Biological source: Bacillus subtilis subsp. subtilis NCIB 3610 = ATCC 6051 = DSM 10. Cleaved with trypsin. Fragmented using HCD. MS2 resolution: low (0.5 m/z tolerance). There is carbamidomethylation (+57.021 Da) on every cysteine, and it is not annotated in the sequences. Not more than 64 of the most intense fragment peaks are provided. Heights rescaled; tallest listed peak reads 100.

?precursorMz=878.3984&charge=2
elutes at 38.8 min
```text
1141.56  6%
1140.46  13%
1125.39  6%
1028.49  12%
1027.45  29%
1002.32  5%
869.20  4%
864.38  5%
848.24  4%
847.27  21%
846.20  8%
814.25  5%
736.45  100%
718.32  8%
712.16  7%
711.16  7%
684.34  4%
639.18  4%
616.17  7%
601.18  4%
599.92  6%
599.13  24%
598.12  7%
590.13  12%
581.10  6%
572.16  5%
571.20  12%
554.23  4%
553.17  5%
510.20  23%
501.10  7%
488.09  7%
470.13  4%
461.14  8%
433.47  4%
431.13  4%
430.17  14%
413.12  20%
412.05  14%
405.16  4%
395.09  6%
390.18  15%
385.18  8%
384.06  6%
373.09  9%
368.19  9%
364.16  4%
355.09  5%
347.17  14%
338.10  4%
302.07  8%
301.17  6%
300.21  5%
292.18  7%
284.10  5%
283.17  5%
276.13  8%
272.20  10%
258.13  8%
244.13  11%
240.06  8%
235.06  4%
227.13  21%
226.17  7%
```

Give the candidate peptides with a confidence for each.
QDGEWIYQPEYAEK [0.99]

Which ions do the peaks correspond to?
ion	m/z
b2-H2O	226.17
b2-NH3	227.13
b2	244.13
y2-H2O	258.13
y2	276.13
b3-H2O	283.17
b3-NH3	284.10
b3	301.17
y3	347.17
b4-H2O	412.05
b4-NH3	413.12
b4	430.17
b4 iso1	431.13
y4	510.20
b5-H2O	598.12
b5-NH3	599.13
b5	616.17
y5	639.18
y6-H2O	718.32
y6	736.45
y7-NH3	847.27
y7-NH3 iso1	848.24
b8-H2O	1002.32
y8	1027.45
y8 iso1	1028.49
y9	1140.46
y9 iso1	1141.56

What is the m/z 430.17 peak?
The peak at m/z 430.17 comes from b4, that is, the first 4 residues (QDGE), charge 1+.